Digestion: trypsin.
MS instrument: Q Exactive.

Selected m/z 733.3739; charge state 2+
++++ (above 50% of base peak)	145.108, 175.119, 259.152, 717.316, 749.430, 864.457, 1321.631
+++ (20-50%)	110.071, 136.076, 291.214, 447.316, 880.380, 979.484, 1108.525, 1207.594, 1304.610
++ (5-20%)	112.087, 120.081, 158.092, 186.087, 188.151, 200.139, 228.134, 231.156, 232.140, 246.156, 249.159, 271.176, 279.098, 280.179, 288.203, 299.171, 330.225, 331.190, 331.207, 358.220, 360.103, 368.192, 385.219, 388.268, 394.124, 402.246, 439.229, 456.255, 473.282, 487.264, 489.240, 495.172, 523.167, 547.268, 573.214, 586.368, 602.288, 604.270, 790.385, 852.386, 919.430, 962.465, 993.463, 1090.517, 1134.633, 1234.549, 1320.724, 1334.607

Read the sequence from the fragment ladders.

The precursor m/z of 733.3739 at charge 2+ translates to a neutral mass of 1464.733 Da.

The y ladder begins at 19.018 (water plus a proton) and is read from the C-terminus:
y1 175.119: +156.101 = R
y2 288.203: +113.084 = L/I
y3 402.246: +114.043 = N
y4 473.282: +71.036 = A
y5 586.368: +113.086 = L/I
y6 749.430: +163.062 = Y
y7 864.457: +115.027 = D
y8 979.484: +115.027 = D
y9 1108.525: +129.041 = E
y10 1207.594: +99.069 = V
Spacing between the final y ion and MH+: 258.15 = N with the terminal +144.10

b series | from N-terminus | start H+ (1.007):
b1 259.152: +258.145 = N with the terminal +144.10
b2 358.220: +99.068 = V
b3 487.264: +129.044 = E
b4 602.288: +115.024 = D
b5 717.316: +115.028 = D
b6 880.380: +163.064 = Y
b7 993.463: +113.083 = L/I

The matching sequence is [iTRAQ4plex]-NVEDDYIANLR, which has a calculated mass of 1464.733 Da. Caveat: nothing in these steps tells L from I.

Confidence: very high
Fragment annotation:
mz,ion
112.087,Imm-R-NH3
136.076,Imm-Y
145.108,tag ion
158.092,y1-NH3
175.119,y1
186.087,int. AN
200.139,int. NL-CO
228.134,int. NL
231.156,a1
259.152,b1
271.176,y2-NH3
279.098,int. DY
288.203,y2
299.171,int. IAN
330.225,a2
358.220,b2
360.103,int. EDD
385.219,y3-NH3
394.124,int. DDY
402.246,y3
456.255,y4-NH3
473.282,y4
487.264,b3
523.167,int. EDDY
586.368,y5
602.288,b4
717.316,b5
749.430,y6
852.386,a6
864.457,y7
880.380,b6
962.465,y8-NH3
979.484,y8
993.463,b7
1090.517,y9-H2O
1108.525,y9
1207.594,y10